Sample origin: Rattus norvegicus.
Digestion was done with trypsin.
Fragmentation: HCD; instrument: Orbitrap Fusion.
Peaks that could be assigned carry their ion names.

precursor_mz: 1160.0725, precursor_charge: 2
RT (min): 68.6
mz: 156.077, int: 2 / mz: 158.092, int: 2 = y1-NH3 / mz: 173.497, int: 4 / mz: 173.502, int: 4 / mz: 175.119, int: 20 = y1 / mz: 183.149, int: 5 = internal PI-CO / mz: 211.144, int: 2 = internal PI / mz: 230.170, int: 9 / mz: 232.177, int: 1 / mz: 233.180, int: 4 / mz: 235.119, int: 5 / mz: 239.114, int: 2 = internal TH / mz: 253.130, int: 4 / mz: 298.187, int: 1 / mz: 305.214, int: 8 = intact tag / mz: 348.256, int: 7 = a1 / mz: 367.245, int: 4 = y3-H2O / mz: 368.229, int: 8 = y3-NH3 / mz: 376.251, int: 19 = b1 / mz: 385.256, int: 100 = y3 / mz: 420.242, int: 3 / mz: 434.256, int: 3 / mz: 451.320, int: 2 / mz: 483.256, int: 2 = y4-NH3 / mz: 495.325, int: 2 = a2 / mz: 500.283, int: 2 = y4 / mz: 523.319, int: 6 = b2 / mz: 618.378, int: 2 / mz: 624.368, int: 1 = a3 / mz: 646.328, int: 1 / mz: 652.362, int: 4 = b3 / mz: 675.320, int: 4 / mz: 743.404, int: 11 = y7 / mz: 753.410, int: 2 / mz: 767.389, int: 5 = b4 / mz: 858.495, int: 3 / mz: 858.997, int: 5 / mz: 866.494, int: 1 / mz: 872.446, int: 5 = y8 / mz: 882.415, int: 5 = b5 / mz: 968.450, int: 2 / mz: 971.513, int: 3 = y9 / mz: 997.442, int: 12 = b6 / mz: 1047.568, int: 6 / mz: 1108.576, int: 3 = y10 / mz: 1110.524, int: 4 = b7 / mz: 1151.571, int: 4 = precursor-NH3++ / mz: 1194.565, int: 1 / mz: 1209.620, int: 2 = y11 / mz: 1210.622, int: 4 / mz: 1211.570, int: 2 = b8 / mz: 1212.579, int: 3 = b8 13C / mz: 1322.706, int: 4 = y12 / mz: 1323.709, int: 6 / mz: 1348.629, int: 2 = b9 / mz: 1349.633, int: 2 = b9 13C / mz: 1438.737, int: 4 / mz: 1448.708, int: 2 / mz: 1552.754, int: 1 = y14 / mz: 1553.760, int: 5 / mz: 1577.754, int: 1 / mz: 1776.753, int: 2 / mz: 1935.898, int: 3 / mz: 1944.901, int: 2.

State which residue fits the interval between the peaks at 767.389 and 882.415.
Delta = 115.026; match: aspartate (D) (residue mass 115.027).

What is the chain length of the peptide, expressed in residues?
It has 18 residues.

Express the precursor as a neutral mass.
2318.130 Da. Working: subtract the proton mass 1.00728 from the m/z, then multiply by 2.

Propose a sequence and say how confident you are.
[TMTpro]-AFEDDDITHVEGSVDPIR
ID confidence: 99%

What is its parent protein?
Obg-like ATPase 1 (Ola1, A0JPJ7), residues 126 to 143.

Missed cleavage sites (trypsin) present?
There are none.

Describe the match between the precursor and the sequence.
Calculated m/z: 1160.0748; error: -2.0 ppm.

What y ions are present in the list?
y1, y3, y4, y7, y8, y9, y10, y11, y12 and y14.